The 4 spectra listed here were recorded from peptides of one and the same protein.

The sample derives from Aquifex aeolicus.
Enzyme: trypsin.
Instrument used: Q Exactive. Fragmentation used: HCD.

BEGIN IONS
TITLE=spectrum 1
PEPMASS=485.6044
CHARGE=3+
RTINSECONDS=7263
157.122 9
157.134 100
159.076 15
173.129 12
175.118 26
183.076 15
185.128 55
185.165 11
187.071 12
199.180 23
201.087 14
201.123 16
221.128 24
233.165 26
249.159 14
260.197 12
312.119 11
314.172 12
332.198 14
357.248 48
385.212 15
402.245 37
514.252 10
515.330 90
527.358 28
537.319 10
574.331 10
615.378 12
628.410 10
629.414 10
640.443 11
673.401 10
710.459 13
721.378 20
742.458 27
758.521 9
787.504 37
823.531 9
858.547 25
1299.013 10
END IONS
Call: AIEAEAQNLINLR
Certainty: near certain, 99%
Other contenders: none close
Marked peaks: y(1) = 175.118, y(3) = 402.245, y(4) = 515.330, y(5) = 628.410, y(6) = 742.458, b(2) = 185.128, b(3) = 314.172, b(4) = 385.212, b(5) = 514.252, a(2) = 157.134, EA-H2O internal = 183.076, EA internal = 201.087
Looks chimeric with: IAFIAVPIK (2+, m/z 486.32): y(2) = 260.197, b(3) = 332.198, y(3) = 357.248, y(5) = 527.358, y(6) = 640.443, y(7) = 787.504, y(8) = 858.547

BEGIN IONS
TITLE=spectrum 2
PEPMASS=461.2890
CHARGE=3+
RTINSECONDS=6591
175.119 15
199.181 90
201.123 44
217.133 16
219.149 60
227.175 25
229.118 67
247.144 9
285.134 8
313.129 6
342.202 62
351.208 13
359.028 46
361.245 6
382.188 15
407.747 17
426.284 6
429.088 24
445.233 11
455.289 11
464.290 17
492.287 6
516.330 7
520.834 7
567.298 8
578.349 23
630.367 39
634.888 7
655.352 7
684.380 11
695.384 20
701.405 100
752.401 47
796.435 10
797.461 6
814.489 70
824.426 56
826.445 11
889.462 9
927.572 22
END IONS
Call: IIDLLIANVNKR
Certainty: near certain, 99%
Other contenders: none close
Marked peaks: y(1) = 175.119, y(4) = 516.330, y(5) = 630.367, y(6) = 701.405, y(6)²⁺ = 351.208, y(7) = 814.489, y(7)²⁺ = 407.747, y(8) = 927.572, y(8)²⁺ = 464.290, y(9)²⁺ = 520.834, y(10)²⁺ = 578.349, y(11)²⁺ = 634.888, b(2) = 227.175, b(3) = 342.202, b(4) = 455.289, y(6)-NH3 = 684.380, y(7)-NH3 = 797.461, a(2) = 199.181, ID-CO internal = 201.123, ID internal = 229.118
Looks chimeric with: FVPFHPYMTLK (3+, m/z 460.58): b(2) = 247.144, y(3) = 361.245, y(4) = 492.287, y(5) = 655.352, y(6) = 752.401, y(7) = 889.462

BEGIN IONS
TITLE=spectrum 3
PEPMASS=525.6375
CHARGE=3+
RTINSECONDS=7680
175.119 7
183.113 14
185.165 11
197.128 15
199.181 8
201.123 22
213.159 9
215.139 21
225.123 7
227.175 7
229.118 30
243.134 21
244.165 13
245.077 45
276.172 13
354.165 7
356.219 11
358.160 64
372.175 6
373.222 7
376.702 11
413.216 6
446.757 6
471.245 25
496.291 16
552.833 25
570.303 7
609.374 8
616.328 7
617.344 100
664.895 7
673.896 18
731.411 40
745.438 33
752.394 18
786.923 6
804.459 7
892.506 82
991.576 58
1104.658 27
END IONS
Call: IDEIIVFKPLTMR
Certainty: near certain, 99%
Other contenders: none close
Marked peaks: y(1) = 175.119, y(5) = 617.344, y(6) = 745.438, y(6)²⁺ = 373.222, y(7) = 892.506, y(7)²⁺ = 446.757, y(8) = 991.576, y(8)²⁺ = 496.291, y(9) = 1104.658, y(9)²⁺ = 552.833, y(10)²⁺ = 609.374, y(11)²⁺ = 673.896, y(12)²⁺ = 731.411, b(2) = 229.118, b(3) = 358.160, b(4) = 471.245, y(11)-H2O²⁺ = 664.895, a(2) = 201.123, IV-CO internal = 185.165, LT-H2O internal = 197.128, II-CO internal = 199.181, IV internal = 213.159, LT internal = 215.139, EI-H2O internal = 225.123, II internal = 227.175, EI internal = 243.134, DE internal = 245.077, FK internal = 276.172, EII internal = 356.219

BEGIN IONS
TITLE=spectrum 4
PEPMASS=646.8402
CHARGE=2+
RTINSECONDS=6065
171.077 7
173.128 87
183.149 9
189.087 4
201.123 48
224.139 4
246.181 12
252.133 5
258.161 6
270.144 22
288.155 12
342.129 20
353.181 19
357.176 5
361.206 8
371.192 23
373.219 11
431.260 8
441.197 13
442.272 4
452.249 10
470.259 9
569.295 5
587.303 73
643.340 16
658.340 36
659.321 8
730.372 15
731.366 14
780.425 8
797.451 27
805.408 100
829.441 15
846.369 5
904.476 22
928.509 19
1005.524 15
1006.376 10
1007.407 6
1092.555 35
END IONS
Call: SLSTVFAPEDVK
Certainty: near certain, 99%
Other contenders: none close
Marked peaks: y(2) = 246.181, y(3) = 361.206, y(5) = 587.303, y(6) = 658.340, y(7) = 805.408, y(8) = 904.476, y(9) = 1005.524, y(10) = 1092.555, b(2) = 201.123, b(3) = 288.155, y(5)-H2O = 569.295, b(3)-H2O = 270.144, b(4)-H2O = 371.192, b(5)-H2O = 470.259, a(2) = 173.128, ST-H2O internal = 171.077, ST internal = 189.087, PED internal = 342.129, PEDV internal = 441.197

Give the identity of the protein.
Chaperone protein ClpB (clpB, O67588).

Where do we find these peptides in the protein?
AIEAEAQNLINLR (79-91), SLSTVFAPEDVK (161-172), IDEIIVFKPLTMR (885-897), IIDLLIANVNKR (902-913).

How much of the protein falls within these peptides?
The sequence coverage is 50 of 1006 residues, equal to 5%.